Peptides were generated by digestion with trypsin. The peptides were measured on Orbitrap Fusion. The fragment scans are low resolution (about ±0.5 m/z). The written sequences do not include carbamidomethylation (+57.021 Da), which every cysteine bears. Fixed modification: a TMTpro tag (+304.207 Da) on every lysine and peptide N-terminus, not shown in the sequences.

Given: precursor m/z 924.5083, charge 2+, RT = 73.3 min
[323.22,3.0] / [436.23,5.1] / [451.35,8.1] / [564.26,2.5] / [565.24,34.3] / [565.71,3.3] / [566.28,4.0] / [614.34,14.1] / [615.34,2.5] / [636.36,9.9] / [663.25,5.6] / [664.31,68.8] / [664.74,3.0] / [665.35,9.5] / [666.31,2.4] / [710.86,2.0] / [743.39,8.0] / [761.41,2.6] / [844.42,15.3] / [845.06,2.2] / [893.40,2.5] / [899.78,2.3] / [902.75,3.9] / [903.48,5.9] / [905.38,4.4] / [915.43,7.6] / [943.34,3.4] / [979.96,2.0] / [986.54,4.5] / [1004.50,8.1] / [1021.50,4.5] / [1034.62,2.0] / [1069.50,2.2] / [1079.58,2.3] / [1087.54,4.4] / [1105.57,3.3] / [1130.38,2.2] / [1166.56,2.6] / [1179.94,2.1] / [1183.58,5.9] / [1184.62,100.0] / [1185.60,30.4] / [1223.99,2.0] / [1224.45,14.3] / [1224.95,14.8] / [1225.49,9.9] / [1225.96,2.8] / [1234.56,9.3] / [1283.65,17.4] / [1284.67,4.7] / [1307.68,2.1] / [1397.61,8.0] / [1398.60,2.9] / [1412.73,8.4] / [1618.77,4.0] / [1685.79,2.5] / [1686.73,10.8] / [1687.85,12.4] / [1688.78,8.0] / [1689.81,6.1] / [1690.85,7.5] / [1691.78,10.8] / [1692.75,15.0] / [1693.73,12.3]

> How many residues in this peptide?
11 residues in total.

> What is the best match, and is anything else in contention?
1. MEVPGSVTEYK - 99%

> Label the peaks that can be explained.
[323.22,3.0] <n/a> / [436.23,5.1] <b1> / [451.35,8.1] <y1> / [564.26,2.5] <n/a> / [565.24,34.3] <b2> / [565.71,3.3] <n/a> / [566.28,4.0] <n/a> / [614.34,14.1] <y2> / [615.34,2.5] <y2 isotope> / [636.36,9.9] <a3> / [663.25,5.6] <n/a> / [664.31,68.8] <b3> / [664.74,3.0] <n/a> / [665.35,9.5] <n/a> / [666.31,2.4] <n/a> / [710.86,2.0] <n/a> / [743.39,8.0] <n/a> / [761.41,2.6] <b4> / [844.42,15.3] <y4> / [845.06,2.2] <n/a> / [893.40,2.5] <n/a> / [899.78,2.3] <n/a> / [902.75,3.9] <n/a> / [903.48,5.9] <n/a> / [905.38,4.4] <b6> / [915.43,7.6] <precursor-H2O++> / [943.34,3.4] <n/a> / [979.96,2.0] <n/a> / [986.54,4.5] <b7-H2O> / [1004.50,8.1] <b7> / [1021.50,4.5] <n/a> / [1034.62,2.0] <n/a> / [1069.50,2.2] <y7-H2O> / [1079.58,2.3] <n/a> / [1087.54,4.4] <n/a> / [1105.57,3.3] <b8> / [1130.38,2.2] <n/a> / [1166.56,2.6] <y8-H2O> / [1179.94,2.1] <n/a> / [1183.58,5.9] <n/a> / [1184.62,100.0] <y8> / [1185.60,30.4] <y8 isotope> / [1223.99,2.0] <n/a> / [1224.45,14.3] <n/a> / [1224.95,14.8] <n/a> / [1225.49,9.9] <n/a> / [1225.96,2.8] <n/a> / [1234.56,9.3] <b9> / [1283.65,17.4] <y9> / [1284.67,4.7] <y9 isotope> / [1307.68,2.1] <n/a> / [1397.61,8.0] <b10> / [1398.60,2.9] <b10 isotope> / [1412.73,8.4] <y10> / [1618.77,4.0] <n/a> / [1685.79,2.5] <n/a> / [1686.73,10.8] <n/a> / [1687.85,12.4] <n/a> / [1688.78,8.0] <n/a> / [1689.81,6.1] <n/a> / [1690.85,7.5] <n/a> / [1691.78,10.8] <n/a> / [1692.75,15.0] <n/a> / [1693.73,12.3] <n/a>